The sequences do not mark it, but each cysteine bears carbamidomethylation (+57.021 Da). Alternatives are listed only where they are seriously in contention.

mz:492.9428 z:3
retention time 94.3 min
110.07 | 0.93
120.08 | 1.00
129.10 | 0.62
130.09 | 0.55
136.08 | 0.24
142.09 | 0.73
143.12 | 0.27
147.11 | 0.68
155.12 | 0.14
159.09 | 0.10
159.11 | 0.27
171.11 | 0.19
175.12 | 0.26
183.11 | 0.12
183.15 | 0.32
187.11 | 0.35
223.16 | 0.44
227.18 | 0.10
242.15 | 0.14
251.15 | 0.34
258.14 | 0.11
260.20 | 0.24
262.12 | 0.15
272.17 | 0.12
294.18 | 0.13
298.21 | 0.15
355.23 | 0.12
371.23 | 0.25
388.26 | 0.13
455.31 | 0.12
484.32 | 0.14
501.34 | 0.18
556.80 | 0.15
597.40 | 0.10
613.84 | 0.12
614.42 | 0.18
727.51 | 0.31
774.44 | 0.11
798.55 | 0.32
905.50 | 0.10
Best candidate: HLYFRPAGIGAFK - highly likely, 90%
Modified residues: none | Molecular formula: C72H105N19O15 | Intensity explained: 54% | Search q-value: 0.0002 | Source protein: Small ribosomal subunit protein eS19 (rps-19, O18650) | Organism: Caenorhabditis elegans | Observed mass: 1475.807 Da | Residues the ladder does not order: H1-L2, Y3-G10
Peak assignments: imm H at 110.07; imm F at 120.08; y1-H2O at 129.10; y1-NH3 at 130.09; imm Y at 136.08; int. GI-CO at 143.12; y1 at 147.11; int. GI at 171.11; y3++ at 183.11; a2 at 223.16; int. AGI at 242.15; b2 at 251.15; y2 at 294.18; b10++ at 556.80; y11++ at 613.84

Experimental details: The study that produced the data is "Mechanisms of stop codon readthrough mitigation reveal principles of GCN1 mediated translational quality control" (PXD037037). Species listed for the study: Caenorhabditis elegans and Homo sapiens. enzyme=trypsin. Precursors were fragmented using HCD; instrument: Q Exactive HF.